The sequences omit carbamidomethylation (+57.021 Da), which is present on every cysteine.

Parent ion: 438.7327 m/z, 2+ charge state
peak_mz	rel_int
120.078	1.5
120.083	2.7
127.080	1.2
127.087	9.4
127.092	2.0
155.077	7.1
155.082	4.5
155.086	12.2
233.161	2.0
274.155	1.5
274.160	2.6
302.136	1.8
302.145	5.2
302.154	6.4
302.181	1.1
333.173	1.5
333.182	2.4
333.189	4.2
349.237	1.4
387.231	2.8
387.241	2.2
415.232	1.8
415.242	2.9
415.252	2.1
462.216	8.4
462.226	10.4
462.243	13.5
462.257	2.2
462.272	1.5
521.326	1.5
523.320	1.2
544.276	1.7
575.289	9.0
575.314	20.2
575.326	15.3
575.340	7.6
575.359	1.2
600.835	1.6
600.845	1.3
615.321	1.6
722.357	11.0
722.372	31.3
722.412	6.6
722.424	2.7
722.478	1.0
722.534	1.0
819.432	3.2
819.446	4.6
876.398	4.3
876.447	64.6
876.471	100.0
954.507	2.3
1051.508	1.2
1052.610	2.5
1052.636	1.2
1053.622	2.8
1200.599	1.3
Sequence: GPFLEASR
Estimated probability: 99%
Mods: none
Intensity explained: 24%
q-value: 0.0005
Organism: Gossypium hirsutum
Order taken from the database: S7-R8
Assignments: 333.19 -> y3, 462.23 -> y4, 575.31 -> y5, 722.37 -> y6, 819.43 -> y7, 155.08 -> b2, 302.15 -> b3, 415.23 -> b4, 544.28 -> b5, 615.32 -> b6, 127.09 -> a2, 274.16 -> a3, 387.24 -> a4, 120.08 -> Imm-F

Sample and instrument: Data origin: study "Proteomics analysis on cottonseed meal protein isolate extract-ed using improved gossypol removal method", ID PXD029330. The sample was taken from Gossypium hirsutum. Sample conditions: material: cottonseed meal protein isolate; treatment: gossypol removal (phosphoric acid in ethanol). Digest: trypsin. The mass spectrometer was TripleTOF 6600.